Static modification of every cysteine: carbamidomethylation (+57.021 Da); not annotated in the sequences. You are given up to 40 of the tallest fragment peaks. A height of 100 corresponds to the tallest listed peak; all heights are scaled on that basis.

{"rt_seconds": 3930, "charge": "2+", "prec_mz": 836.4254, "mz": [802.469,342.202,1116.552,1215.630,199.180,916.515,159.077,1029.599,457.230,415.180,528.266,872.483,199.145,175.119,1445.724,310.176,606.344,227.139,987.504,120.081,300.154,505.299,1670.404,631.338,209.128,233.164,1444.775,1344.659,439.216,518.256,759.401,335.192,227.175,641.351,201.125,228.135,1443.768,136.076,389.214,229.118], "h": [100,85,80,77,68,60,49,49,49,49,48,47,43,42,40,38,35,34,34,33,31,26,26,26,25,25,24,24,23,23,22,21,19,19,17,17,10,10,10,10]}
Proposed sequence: [Delta:H(2)C(2)]-LSTEVEDLQLEVDR - highly likely, 85% / anything else - less likely, 15%
PTMs: an acetaldehyde adduct on the N-terminus
Precursor mass error: -0.0 ppm
Explained intensity: 51%
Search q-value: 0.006
Neutral mass: 1670.836 Da
Order not fixed by the main ion series: L1-S2, V12-D13
Labelled peaks: {"y1+": 175.119, "a2+": 199.145, "internal-EV-CO": 201.125, "b2-H2O+": 209.128, "b2+": 227.139, "internal-EV": 229.118, "b3-H2O+": 310.176, "internal-LEV": 342.202, "y3+": 389.214, "b4-H2O+": 439.216, "b4+": 457.230, "y4+": 518.256, "y5+": 631.338, "y6+": 759.401, "y7+": 872.483, "y8+": 987.504, "y9+": 1116.552, "y10+": 1215.630, "y11+": 1344.659, "y12+": 1445.724}

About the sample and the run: Species: Drosophila melanogaster. Recorded for this sample: material: flight muscle. The proteins were cleaved with trypsin. These are HCD spectra acquired on Q Exactive HF.